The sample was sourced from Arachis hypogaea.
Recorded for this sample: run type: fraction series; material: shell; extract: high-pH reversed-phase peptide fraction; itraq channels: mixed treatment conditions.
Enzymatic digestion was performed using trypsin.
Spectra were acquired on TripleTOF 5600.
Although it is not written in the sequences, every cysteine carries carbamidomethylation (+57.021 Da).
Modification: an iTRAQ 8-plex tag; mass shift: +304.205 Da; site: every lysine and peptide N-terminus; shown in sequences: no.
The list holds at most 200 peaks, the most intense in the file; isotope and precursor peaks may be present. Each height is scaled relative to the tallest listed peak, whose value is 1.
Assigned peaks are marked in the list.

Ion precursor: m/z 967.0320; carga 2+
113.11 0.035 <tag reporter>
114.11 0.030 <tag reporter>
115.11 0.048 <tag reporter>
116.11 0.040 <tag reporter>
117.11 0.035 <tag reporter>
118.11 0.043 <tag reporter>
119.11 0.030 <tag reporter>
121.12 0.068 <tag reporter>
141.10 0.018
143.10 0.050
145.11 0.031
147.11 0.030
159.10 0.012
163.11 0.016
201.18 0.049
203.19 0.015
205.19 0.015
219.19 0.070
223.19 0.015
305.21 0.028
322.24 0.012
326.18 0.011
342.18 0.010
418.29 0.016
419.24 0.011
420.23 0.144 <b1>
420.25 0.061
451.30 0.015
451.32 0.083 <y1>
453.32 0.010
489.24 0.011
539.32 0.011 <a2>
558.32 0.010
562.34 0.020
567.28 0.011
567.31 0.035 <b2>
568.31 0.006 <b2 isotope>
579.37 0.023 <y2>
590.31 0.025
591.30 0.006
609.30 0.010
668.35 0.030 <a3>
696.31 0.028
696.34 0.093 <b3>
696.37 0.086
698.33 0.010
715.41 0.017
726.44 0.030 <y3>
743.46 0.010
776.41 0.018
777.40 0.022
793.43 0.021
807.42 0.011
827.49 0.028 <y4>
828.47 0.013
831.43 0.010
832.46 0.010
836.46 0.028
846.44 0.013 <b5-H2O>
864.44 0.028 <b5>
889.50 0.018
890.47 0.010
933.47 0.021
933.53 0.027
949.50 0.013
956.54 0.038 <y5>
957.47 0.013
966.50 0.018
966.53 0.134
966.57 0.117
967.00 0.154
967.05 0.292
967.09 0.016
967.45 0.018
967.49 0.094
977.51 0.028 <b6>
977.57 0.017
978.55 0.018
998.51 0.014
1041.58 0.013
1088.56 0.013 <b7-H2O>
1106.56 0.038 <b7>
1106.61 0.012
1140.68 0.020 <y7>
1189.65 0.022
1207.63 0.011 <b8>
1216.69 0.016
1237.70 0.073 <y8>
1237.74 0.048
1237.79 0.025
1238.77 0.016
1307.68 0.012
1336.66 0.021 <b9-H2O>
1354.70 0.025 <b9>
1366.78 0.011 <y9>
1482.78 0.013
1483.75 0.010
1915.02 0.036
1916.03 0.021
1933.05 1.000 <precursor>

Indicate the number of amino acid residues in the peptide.
The peptide has 11 residues.

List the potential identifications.
DFEPAIETFQK
Conf.: confident, 99%

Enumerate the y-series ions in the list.
y1, y2, y3, y4, y5, y7, y8 and y9.

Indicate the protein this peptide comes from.
STI1 domain-containing protein (Ahy_A05g025844, A0A445D9P5), residues 350 to 360; the same sequence is also encoded elsewhere (other genes: 3).

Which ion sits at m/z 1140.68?
m/z: 1140.68 | Ion: y7 | Description: the last 7 residues (AIETFQK), charge 1+